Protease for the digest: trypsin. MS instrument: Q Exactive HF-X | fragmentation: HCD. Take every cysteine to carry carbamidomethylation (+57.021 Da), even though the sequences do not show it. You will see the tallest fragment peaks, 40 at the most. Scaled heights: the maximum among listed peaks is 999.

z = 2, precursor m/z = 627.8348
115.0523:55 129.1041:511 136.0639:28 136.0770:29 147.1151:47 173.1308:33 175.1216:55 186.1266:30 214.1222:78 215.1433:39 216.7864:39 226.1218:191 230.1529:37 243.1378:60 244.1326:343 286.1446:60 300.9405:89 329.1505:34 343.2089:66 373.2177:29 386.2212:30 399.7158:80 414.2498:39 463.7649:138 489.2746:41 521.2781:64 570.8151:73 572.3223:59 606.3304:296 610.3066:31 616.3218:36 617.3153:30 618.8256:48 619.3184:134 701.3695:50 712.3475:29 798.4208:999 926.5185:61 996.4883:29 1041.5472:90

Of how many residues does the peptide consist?
Peptide length = 12 residues.

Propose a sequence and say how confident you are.
(+43.01)-AVDKPESAAPAR (85%)

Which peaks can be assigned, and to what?
b_1 (115.05), y_1 (175.12), a_2 (186.13), b_2 (214.12), int DK (244.13), b_3 (329.15), y_3 (343.21), y_8(2+) (399.72), y_4 (414.25), y_9(2+) (463.76), y_10(2+) (521.28), y_11(2+) (570.82), y_6 (572.32), prec-H2O(2+) (618.83), prec-NH3(2+) (619.32), y_7 (701.37), y_8 (798.42), y_9 (926.52), y_10 (1041.55)

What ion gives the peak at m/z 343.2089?
m/z 343.2089 corresponds to y_3, i.e. the last 3 residues (PAR), charge 1+.

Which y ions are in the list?
y1, y3, y4, y6, y7, y8, y9, y10 and y11.

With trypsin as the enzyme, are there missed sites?
No missed sites.

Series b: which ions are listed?
b1, b2 and b3.